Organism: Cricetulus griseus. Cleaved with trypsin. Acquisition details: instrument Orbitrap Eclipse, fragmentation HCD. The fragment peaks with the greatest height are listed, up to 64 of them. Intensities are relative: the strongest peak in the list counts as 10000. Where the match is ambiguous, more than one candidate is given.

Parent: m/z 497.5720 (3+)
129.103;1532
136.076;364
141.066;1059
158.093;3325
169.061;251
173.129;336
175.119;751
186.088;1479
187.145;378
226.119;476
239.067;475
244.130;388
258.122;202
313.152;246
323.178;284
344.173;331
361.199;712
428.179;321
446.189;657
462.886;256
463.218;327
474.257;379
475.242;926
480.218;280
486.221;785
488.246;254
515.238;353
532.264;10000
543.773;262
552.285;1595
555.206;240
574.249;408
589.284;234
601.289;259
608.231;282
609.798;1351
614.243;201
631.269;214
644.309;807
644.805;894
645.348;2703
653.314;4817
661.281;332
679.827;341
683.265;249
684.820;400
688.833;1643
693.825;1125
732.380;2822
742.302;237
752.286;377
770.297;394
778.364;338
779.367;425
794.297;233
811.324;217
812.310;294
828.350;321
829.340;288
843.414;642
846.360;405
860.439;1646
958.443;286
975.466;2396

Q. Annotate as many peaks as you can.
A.
  175.119 y1
  361.199 y2
  475.242 y3
  532.264 y4
  645.348 y5
  323.178 y5²⁺
  732.380 y6
  860.439 y7
  975.466 y8
  552.285 y9²⁺
  609.798 y10²⁺
  653.314 y11²⁺
  688.833 y12²⁺
  186.088 b2
  631.269 b6
  846.360 b8
  344.173 y2-NH3
  515.238 y4-NH3
  258.122 y4-NH3²⁺
  843.414 y7-NH3
  958.443 y8-NH3
  543.773 y9-NH3²⁺
  601.289 y10-NH3²⁺
  644.309 y11-H2O²⁺
  644.805 y11-NH3²⁺
  679.827 y12-H2O²⁺
  169.061 b2-NH3
  614.243 b6-NH3
  742.302 b7-NH3
  828.350 b8-H2O
  829.340 b8-NH3
  158.093 a2
  244.130 internal DK
  446.189 internal SDKD

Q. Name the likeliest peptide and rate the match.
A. NASDKDQSLGNWR [99%]